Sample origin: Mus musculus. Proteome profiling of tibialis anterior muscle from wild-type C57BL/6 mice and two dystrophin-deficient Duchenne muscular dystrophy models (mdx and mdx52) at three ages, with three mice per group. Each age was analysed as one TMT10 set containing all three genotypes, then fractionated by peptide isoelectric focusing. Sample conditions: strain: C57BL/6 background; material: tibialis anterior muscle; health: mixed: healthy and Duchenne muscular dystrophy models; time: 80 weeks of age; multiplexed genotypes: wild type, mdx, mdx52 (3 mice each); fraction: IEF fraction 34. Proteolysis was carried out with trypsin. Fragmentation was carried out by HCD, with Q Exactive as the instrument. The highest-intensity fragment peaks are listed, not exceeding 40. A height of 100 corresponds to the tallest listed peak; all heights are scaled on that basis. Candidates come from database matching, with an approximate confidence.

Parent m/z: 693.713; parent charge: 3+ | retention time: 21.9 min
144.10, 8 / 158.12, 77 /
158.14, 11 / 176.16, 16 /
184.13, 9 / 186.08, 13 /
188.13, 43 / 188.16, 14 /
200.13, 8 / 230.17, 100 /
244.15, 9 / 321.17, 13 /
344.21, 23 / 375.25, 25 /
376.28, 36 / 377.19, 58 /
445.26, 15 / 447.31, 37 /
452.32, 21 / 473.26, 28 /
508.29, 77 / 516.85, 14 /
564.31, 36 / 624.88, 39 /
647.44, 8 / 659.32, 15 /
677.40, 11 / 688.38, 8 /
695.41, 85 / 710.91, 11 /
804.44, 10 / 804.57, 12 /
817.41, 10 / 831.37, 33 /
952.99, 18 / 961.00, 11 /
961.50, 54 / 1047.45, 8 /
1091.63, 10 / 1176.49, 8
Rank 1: (+229.16)-NEGEGDSEEVK(+229.16)AK(+229.16) 99%
Theoretical neutral mass: 2078.1100 Da | Matched intensity: 38% | Bonds covered: 9 of 12 | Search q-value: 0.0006 | Protein: CAAX prenyl protease 1 homolog (Zmpste24, Q80W54) | Position in protein: 304-316 | Protein's organism: Mus musculus | Neutral mass: 2078.117 Da | Order taken from the database: G3-E4, G5-D6, S7-E8
Peak annotations: y1 at 376.28; y2 at 447.31; y3 at 804.57; y4(2+) at 452.32; y5(2+) at 516.85; y7(2+) at 624.88; y9(2+) at 710.91; b1 at 344.21; b2 at 473.26; b4 at 659.32; b6 at 831.37; b8 at 1047.45; b9 at 1176.49; a2 at 445.26; whole tag at 230.17